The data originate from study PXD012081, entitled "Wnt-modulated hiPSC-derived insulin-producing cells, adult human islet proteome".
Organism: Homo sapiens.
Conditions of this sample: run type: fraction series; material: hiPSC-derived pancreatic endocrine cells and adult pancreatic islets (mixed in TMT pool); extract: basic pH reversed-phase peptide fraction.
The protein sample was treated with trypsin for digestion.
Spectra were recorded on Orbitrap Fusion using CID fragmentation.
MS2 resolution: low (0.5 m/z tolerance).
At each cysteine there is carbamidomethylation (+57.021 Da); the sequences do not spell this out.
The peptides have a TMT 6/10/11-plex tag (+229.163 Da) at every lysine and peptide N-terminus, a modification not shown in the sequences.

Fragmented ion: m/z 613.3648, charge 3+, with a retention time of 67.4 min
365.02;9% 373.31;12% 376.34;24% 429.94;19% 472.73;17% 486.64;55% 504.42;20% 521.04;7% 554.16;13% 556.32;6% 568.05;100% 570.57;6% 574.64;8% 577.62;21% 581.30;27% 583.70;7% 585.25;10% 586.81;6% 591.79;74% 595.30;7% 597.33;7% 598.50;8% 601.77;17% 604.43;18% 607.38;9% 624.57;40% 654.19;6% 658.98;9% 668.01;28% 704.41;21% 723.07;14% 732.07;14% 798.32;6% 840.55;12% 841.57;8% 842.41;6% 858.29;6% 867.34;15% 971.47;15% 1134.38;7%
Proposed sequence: RTEELIYLSQK
Assignment confidence: 0.99
Not ruled out: none found
Calculated mass: 1837.0715 Da
Bond coverage: 7 of 10
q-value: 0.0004
From protein: Rho guanine nucleotide exchange factor 5 (ARHGEF5, Q12774)
Protein positions: 1364-1374
Protein's organism: Homo sapiens
Peak labels: 373.31 -> b4(2+), 376.34 -> y1, 429.94 -> b5(2+), 486.64 -> b6(2+), 504.42 -> y2, 568.05 -> b7(2+), 598.50 -> b3-18, 607.38 -> precursor-18(3+), 624.57 -> b8(2+), 658.98 -> b9-18(2+), 668.01 -> b9(2+), 704.41 -> y4, 723.07 -> b10-18(2+), 732.07 -> b10(2+), 840.55 -> b5-18, 841.57 -> b5-18 13C, 858.29 -> b5, 867.34 -> y5, 971.47 -> b6